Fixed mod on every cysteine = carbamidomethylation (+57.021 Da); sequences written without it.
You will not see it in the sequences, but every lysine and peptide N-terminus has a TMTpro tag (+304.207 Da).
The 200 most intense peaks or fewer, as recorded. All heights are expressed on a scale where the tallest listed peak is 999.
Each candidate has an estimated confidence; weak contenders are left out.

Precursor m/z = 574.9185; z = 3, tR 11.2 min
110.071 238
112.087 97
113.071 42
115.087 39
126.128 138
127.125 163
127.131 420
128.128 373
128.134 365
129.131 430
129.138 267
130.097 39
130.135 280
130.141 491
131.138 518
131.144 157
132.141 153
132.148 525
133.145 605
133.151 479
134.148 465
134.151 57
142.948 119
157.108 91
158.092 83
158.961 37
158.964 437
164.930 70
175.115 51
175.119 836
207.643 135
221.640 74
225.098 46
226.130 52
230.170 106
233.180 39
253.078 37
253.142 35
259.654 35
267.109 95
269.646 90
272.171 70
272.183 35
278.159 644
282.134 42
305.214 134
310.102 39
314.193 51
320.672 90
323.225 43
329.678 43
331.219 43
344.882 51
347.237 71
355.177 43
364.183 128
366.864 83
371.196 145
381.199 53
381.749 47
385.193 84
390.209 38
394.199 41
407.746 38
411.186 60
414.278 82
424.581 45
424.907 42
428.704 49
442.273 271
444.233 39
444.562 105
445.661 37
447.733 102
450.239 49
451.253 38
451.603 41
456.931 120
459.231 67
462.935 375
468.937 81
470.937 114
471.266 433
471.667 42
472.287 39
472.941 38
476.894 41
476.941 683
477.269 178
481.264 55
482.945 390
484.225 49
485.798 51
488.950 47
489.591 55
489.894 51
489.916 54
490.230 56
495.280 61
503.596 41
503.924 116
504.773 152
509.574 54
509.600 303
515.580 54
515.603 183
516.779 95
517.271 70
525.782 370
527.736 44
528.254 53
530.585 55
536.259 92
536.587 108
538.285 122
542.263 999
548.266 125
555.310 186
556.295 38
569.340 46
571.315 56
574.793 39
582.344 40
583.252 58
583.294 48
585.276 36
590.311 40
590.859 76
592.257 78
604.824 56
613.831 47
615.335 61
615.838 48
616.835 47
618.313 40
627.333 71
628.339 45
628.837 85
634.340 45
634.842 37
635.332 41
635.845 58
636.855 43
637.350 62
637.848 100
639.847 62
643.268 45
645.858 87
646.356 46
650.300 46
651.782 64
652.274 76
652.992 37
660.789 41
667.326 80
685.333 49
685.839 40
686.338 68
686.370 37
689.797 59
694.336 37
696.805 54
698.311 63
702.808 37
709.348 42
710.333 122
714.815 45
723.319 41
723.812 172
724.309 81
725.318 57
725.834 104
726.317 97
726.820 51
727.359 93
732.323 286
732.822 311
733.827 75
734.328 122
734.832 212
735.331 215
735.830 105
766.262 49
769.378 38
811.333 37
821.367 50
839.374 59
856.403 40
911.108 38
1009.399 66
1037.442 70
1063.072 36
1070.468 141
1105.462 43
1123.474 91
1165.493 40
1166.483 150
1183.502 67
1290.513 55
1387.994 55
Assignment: HES[+79.9663]EEGDSHRR, probability 90%
Modified residues: phosphorylation on S3; Formula: C59[13C]7H105N22[15N]2O28P; Precursor mass error: -6.2 ppm; Backbone bonds with an ion: 7 of 10; Precursor neutral mass: 1721.734 Da
Marked peaks: 110.071 [imm. H], 112.087 [imm. R-NH3], 126.128 [reporter], 127.125 [reporter], 127.131 [reporter], 128.128 [reporter], 128.134 [reporter], 129.131 [reporter], 129.138 [reporter], 130.135 [reporter], 130.141 [reporter], 131.138 [reporter], 131.144 [reporter], 132.141 [reporter], 132.148 [reporter], 133.145 [reporter], 133.151 [reporter], 134.148 [reporter], 134.151 [reporter], 157.108 [y1-H2O+], 158.092 [y1-NH3+], 175.119 [y1+], 221.640 [b1++], 226.130 [y3-NH3++], 269.646 [y4-NH3++], 278.159 [y4++], 305.214 [whole tag], 314.193 [y2-NH3+], 320.672 [b3-H3PO4++], 331.219 [y2+], 355.177 [y6-H2O++], 364.183 [y6++], 381.199 [internal SHR], 385.193 [b4-H3PO4++], 414.278 [a1+], 428.704 [y7++], 442.273 [b1+], 451.253 [y3-NH3+], 484.225 [y8-H2O++], 527.736 [y9-H3PO4++], 538.285 [y4-NH3+], 542.263 [parent-H3PO4+++], 555.310 [y4+], 571.315 [b2+], 592.257 [y10-H3PO4++], 709.348 [y6-H2O+], 725.834 [b10-H3PO4++], 727.359 [y6+], 769.378 [b4-H3PO4+], 839.374 [y7-NH3+], 856.403 [y7+], 1070.468 [b7-H3PO4+], 1183.502 [y10-H3PO4+]

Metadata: The analysed material came from Homo sapiens. Sample details: material: cortical organoids. enzyme=trypsin. Recorded with HCD fragmentation (instrument: Orbitrap Fusion Lumos).